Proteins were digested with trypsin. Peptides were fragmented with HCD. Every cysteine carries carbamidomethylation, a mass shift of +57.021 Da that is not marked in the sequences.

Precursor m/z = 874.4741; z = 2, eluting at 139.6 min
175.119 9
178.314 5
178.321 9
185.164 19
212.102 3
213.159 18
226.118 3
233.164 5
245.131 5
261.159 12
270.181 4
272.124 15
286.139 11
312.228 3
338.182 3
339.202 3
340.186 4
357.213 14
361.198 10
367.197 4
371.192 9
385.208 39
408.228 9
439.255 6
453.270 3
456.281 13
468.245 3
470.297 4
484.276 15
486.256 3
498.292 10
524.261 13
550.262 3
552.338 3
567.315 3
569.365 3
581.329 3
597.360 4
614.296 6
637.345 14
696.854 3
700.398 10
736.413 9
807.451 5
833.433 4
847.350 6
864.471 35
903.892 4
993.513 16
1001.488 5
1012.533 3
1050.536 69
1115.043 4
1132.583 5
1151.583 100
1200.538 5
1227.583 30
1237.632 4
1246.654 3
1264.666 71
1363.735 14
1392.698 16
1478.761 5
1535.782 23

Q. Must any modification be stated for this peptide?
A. No, there is none to report.

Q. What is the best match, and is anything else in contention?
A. VLGDVLTGEGAVLYWR - almost certain

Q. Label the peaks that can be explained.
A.
- 175.119: y1+
- 185.164: a2+
- 213.159: b2+
- 270.181: b3+
- 272.124: internal-GDV
- 286.139: internal-LGD
- 357.213: a4+
- 361.198: y2+
- 367.197: b4-H2O+
- 385.208: b4+
- 456.281: a5+
- 484.276: b5+
- 524.261: y3+
- 569.365: a6+
- 597.360: b6+
- 637.345: y4+
- 736.413: y5+
- 807.451: y6+
- 864.471: y7+
- 993.513: y8+
- 1012.533: b11+
- 1050.536: y9+
- 1151.583: y10+
- 1246.654: y11-H2O+
- 1264.666: y11+
- 1363.735: y12+
- 1478.761: y13+
- 1535.782: y14+